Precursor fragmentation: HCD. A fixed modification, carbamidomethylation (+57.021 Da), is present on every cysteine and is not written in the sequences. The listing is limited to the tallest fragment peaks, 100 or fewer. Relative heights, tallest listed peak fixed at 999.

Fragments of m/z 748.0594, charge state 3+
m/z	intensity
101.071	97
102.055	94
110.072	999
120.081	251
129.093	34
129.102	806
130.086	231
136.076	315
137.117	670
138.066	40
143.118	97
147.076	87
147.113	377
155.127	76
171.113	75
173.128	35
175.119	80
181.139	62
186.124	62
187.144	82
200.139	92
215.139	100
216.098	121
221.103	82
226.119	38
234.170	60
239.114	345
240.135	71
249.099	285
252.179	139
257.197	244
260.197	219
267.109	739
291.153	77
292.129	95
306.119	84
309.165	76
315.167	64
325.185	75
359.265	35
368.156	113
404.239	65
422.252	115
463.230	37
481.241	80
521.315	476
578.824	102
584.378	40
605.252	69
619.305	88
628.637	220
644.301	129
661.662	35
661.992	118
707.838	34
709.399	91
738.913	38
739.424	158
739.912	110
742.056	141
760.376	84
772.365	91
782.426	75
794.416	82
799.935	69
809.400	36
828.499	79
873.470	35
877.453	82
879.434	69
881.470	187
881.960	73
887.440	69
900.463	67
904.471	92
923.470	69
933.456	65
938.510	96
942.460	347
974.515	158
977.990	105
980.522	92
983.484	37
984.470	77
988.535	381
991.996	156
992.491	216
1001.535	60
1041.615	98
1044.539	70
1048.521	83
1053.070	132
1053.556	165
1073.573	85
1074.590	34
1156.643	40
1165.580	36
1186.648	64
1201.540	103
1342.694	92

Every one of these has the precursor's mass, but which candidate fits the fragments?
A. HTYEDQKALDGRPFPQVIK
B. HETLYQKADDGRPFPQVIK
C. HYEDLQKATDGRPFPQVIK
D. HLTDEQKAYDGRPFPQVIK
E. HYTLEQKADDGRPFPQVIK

The answer is B.

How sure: very strong
Interpreted peaks:
- 101.07: Q immonium
- 102.06: E immonium
- 110.07: H immonium
- 120.08: F immonium
- 129.10: y1-H2O
- 130.09: y1-NH3
- 136.08: Y immonium
- 147.11: y1
- 187.14: int. TL-CO
- 200.14: int. KA
- 215.14: int. TL
- 226.12: int. PQ
- 239.11: a2
- 249.10: b2-H2O
- 260.20: y2
- 267.11: b2
- 292.13: int. YQ
- 315.17: int. KAD
- 325.19: int. PQV
- 359.27: y3
- 368.16: b3
- 463.23: b4-H2O
- 481.24: b4
- 521.32: y9^2+
- 578.82: y10^2+
- 584.38: y5
- 644.30: b5
- 707.84: b12^2+
- 742.06: p-H2O^3+
- 772.37: b6
- 799.94: y14^2+
- 828.50: y7
- 881.47: y15^2+
- 900.46: b7
- 933.46: b16-H2O^2+
- 942.46: b16^2+
- 983.48: b17-NH3^2+
- 988.54: y17^2+
- 992.00: b17^2+
- 992.49: b17^2+ 13C
- 1041.62: y9
- 1044.54: y18-NH3^2+
- 1048.52: b18^2+
- 1053.07: y18^2+
- 1156.64: y10
- 1201.54: b10
- 1342.69: y12